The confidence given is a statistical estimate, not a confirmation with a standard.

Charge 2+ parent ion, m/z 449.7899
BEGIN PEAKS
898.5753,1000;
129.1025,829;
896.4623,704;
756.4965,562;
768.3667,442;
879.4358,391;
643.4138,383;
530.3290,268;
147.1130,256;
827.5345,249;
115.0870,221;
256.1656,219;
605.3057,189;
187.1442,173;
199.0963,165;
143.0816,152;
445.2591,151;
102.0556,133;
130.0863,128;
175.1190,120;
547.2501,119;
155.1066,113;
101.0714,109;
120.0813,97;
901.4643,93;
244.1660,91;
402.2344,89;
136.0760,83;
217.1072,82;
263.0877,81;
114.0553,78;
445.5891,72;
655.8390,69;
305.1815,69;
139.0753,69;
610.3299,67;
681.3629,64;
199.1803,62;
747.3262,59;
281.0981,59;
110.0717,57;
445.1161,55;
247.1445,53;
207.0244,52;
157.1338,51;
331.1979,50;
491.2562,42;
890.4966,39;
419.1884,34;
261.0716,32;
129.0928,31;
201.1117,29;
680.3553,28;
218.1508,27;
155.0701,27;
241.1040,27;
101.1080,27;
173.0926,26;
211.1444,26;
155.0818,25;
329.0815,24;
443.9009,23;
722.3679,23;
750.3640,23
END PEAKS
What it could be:
- AAILKASPK	80%
- AALLKASPK	20%
Observed mass: 897.565 Da
Peak identities (first sequence): y1 147.1130, y2 244.1660, y3 331.1979, y4 402.2344, y5 530.3290, y6 643.4138, y7 756.4965, y8 827.5345, b2 143.0816, b3 256.1656, y1-18 129.1025, y1-17 130.0863, a2 115.0870, precursor 898.5753, Imm-K 101.1080

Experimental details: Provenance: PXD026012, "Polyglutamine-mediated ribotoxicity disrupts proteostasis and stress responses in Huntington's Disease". The study covers Homo sapiens and Mus musculus. Proteolytic enzyme: trypsin. Processing: isotope clusters collapsed and converted to charge 1; other peaks left as measured.